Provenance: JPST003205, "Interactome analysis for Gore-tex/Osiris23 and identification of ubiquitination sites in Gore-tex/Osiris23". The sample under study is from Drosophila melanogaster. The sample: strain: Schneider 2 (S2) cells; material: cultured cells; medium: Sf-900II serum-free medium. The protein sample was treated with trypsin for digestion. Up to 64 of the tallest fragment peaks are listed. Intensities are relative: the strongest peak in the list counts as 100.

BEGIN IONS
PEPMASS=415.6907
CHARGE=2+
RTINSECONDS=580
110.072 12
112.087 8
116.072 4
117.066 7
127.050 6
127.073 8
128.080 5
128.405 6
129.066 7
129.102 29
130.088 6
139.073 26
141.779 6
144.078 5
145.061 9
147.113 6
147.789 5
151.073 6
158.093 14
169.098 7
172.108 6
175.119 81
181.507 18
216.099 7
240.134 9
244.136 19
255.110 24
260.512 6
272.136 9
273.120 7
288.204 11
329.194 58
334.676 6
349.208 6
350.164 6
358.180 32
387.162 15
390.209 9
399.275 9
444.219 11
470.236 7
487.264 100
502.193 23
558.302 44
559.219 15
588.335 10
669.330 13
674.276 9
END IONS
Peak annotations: 175.12 [y1 +R], 329.19 [y3 +GP], 444.22 [y4 +D], 358.18 [y6^2+ +RD], 272.14 [b2 +DR], 387.16 [b3 +D], 502.19 [b4 +D], 559.22 [b5 +G], 158.09 [y1-NH3], 255.11 [b2-NH3], 244.14 [a2], 112.09 [immonium R-NH3]
ID: DRDDGPR
Assignment confidence: 0.99
Modified residues: none
Elemental formula: C31H51N13O14
Calculated mass: 829.3678 Da
From protein: Eukaryotic translation initiation factor 3 subunit A (eIF3a, Q9VN25)
Organism: Drosophila melanogaster